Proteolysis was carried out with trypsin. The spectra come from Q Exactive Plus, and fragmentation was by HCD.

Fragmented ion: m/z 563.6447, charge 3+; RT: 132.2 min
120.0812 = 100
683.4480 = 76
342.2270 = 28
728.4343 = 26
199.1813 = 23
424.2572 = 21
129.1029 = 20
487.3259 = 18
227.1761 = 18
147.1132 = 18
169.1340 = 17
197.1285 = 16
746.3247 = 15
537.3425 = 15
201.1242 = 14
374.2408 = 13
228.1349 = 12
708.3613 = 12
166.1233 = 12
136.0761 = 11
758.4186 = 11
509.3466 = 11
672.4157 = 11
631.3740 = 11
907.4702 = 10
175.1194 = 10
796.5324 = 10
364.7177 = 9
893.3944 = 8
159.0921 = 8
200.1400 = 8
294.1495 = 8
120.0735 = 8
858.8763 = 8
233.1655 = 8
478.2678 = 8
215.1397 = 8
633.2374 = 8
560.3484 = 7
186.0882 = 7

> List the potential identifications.
TSEAEDIFIPVLNIK
Conf.: high
Competing matches: none close

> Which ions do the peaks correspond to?
y1 (147.1132); y3 (374.2408); y4 (487.3259); y6 (683.4480); y6++ (342.2270); y7 (796.5324); b6 (633.2374); b7 (746.3247); b8 (893.3944); y1-H2O (129.1029); int(PV-CO) (169.1340); int(PV) (197.1285); int(LN-CO) (200.1400); int(LN) (228.1349); int(PVLN) (424.2572); int(PVLNI) (537.3425); imm F (120.0812)